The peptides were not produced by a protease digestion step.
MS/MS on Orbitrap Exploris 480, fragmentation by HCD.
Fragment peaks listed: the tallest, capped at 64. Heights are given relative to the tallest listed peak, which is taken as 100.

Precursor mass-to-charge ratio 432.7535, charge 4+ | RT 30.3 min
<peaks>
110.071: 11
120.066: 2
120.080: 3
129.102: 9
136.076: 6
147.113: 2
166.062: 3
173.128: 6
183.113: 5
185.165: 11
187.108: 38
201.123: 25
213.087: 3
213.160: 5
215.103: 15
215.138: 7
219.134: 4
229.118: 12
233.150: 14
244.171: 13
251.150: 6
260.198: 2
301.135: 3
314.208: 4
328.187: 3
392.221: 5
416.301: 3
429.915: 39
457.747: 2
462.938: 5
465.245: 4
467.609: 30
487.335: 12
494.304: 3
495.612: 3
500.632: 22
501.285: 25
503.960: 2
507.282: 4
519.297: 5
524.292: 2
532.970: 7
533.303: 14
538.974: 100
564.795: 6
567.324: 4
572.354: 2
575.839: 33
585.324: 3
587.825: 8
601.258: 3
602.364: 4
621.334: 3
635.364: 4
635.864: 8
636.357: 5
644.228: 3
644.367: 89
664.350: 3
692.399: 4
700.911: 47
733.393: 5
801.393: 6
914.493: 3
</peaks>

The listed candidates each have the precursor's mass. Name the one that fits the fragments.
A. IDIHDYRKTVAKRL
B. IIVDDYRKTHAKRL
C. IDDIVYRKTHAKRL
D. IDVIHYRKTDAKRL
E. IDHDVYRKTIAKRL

Option D, IDVIHYRKTDAKRL. Matched fragment ions of the b and y series: 9 for A, 9 for B, 8 for C, 16 for D and 9 for E.

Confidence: 99%
Assignments:
ion	m/z
y3 +KRL	416.30
y4 +A	487.34
y4++	244.17
y5 +D	602.36
y8++ +RKT	494.30
y9++ +Y	575.84
y10++ +H	644.37
y10+++	429.92
y11++ +I	700.91
y11+++	467.61
y12+++ +V	500.63
y13+++ +D	538.97
b2 +ID	229.12
b3 +V	328.19
b10++	621.33
b13+++ +AKR	532.97
y9-NH3++	567.32
y10-H2O++	635.36
y11-NH3++	692.40
a2	201.12
internal VI-CO	185.17
internal DV-CO	187.11
internal VI	213.16
internal DV	215.10
internal IH	251.15
internal DVIH	465.25
internal HYRK	585.32
immonium H	110.07
immonium Y	136.08